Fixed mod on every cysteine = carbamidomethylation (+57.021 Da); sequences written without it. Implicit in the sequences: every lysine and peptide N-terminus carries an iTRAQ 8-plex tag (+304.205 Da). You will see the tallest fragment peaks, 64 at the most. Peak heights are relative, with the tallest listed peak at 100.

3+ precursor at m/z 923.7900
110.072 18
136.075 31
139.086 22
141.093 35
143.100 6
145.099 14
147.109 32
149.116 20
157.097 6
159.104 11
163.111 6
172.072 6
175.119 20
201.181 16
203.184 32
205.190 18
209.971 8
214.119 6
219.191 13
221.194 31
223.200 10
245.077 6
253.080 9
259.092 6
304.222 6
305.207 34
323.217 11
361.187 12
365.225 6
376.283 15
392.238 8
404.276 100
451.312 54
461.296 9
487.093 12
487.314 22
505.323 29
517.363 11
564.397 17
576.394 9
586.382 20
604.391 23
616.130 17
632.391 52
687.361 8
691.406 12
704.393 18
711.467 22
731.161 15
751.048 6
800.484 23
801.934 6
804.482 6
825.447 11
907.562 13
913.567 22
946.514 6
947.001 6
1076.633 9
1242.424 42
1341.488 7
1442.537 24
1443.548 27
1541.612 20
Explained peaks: {"imm. H": 110.072, "imm. Y": 136.075, "a1": 376.283, "b1": 404.276, "b2": 517.363, "a3": 604.391, "b3": 632.391, "b5": 800.484, "b12^2": 825.447, "b6": 913.567, "b14^2": 946.514, "b7": 1076.633}
Sequence: VIDPALYVAEHHLEEDDEGNIS
Conf.: 85%
Chemical formula: C114[13C]7H185N30[15N]O43
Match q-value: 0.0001
Protein match: RNA helicase (C7M84_016538, A0A423SMP0)
Location: 421-442
Protein's organism: Penaeus vannamei
Measured neutral mass: 2768.348 Da
Cleavage: one end was not made by the enzyme
Residues whose order the peaks leave open: P4-A5, V8-H12, L13-E14, E15-S22

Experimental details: The sample derives from Penaeus vannamei. Sample conditions: material: hepatopancreas; treatment: white spot syndrome virus infection; time: 12 h post infection. Digestion was done with trypsin. Spectra from Q Exactive HF.